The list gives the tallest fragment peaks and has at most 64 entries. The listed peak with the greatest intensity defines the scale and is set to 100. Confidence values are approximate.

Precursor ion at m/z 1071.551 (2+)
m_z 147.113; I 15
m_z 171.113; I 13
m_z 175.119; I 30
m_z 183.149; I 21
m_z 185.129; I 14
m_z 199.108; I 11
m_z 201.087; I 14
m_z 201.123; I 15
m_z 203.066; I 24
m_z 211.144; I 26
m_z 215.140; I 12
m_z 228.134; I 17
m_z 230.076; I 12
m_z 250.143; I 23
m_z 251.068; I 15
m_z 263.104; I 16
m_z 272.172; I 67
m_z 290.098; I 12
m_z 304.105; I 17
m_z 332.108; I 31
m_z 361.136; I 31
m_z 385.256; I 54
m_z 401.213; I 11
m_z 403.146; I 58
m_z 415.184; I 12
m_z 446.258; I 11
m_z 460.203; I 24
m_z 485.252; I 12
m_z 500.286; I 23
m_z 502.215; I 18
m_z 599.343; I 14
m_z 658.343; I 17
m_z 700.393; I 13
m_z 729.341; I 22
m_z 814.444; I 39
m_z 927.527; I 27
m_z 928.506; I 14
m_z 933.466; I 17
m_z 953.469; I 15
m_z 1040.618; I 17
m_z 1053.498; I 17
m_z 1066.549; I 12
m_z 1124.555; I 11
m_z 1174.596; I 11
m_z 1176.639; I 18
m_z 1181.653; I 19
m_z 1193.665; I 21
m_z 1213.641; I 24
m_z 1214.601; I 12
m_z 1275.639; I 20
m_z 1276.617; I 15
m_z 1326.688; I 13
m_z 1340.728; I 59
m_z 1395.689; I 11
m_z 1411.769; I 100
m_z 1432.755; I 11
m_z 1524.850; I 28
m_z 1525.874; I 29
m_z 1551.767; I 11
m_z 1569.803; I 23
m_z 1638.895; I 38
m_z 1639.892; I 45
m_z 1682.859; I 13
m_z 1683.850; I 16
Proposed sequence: SSDAVIGDALFLC(cam)SFLIADK, probability 90%
Formula: C96H152N22O31S
Monoisotopic mass: 2141.0715 Da
Explained intensity: 15%
Backbone bonds with an ion: 10 of 19
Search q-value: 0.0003
Source protein: UDP-glycosyltransferases domain-containing protein (PMEA_00010475, A0AAU9VQ92)
Neutral mass: 2141.087 Da
Order not fixed by the main ion series: S1-D3, G7-A9, C13-L16, I17-D19
Fragment matches:
- y1 +K, 147.113
- y4 +IAD, 446.258
- y8, 953.469
- y9 +L, 1066.549
- y10 +F, 1213.641
- y11 +L, 1326.688
- y14 +GDA, 1569.803
- y15 +I, 1682.859
- b3 +SSD, 290.098
- b4 +A, 361.136
- b5 +V, 460.203
- y14-18, 1551.767
- y15 M+1, 1683.850

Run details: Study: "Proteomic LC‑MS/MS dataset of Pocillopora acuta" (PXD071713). Biological source: Pocillopora acuta. Pools of 10 larvae extracted with TFA and neutralised with Tris, reduced (TCEP), alkylated (chloroacetamide), trypsin-digested and C18-desalted. NanoLC on CSH C18 with a 45 min gradient, Q Exactive HF, positive ESI, Top20 DDA. Experimental condition: material: whole larvae (pool of 10); time: stage 4 settler. Enzyme: trypsin. MS/MS on Q Exactive HF, fragmentation by HCD.